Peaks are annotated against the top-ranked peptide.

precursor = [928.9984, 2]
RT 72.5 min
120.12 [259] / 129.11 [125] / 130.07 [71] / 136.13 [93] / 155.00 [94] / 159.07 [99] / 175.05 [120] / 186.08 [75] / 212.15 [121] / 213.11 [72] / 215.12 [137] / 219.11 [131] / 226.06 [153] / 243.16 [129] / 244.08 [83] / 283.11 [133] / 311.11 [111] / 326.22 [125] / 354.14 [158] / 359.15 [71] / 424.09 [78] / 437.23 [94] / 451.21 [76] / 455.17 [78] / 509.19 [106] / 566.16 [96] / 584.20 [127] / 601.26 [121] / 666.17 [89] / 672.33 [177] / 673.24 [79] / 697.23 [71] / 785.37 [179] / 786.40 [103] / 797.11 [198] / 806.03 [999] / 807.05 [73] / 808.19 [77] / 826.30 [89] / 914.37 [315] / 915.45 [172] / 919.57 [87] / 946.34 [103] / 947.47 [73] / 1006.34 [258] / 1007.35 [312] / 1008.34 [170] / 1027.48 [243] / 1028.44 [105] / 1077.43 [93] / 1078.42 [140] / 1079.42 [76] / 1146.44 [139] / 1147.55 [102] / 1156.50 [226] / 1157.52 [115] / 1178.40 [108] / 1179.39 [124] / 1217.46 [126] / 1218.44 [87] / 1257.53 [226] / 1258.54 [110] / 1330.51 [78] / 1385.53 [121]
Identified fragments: 806.03 is y16^2 | 914.37 is y8 | 1027.48 is y9 | 1156.50 is y10 | 1257.53 is y11 | 785.37 is y7 | 672.33 is y6 | 915.45 is y8 M+1 | 219.11 is a2 | 584.20 is y5-17 | 326.22 is b3-18 | 1385.53 is y13 | 601.26 is y5 | 175.05 is y1 | 1157.52 is y10 M+1 | 1258.54 is y11 M+1 | 1028.44 is y9 M+1 | 786.40 is y7 M+1 | 455.17 is b5-17 | 359.15 is y3
Likeliest peptide: FVPGAGATEIELANQIAR
Assignment confidence: very strong
Chemical formula: C82H133N23O26
Precursor mass error: +1.6 ppm
Intensity explained: 43%
Cleavages seen: 11 of 17
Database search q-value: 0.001
From protein: T-complex protein 1 subunit theta (A0A913XV80)
Protein positions: 385-402
Species: Exaiptasia diaphana
Precursor neutral mass: 1855.982 Da

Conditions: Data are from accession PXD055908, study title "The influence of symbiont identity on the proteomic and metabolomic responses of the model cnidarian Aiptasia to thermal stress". Taxon: Exaiptasia diaphana. The proteins underwent trypsin digestion. How were the spectra acquired? On Orbitrap Fusion Lumos, using HCD. Low-resolution MS/MS; allow 0.5 m/z on fragment masses.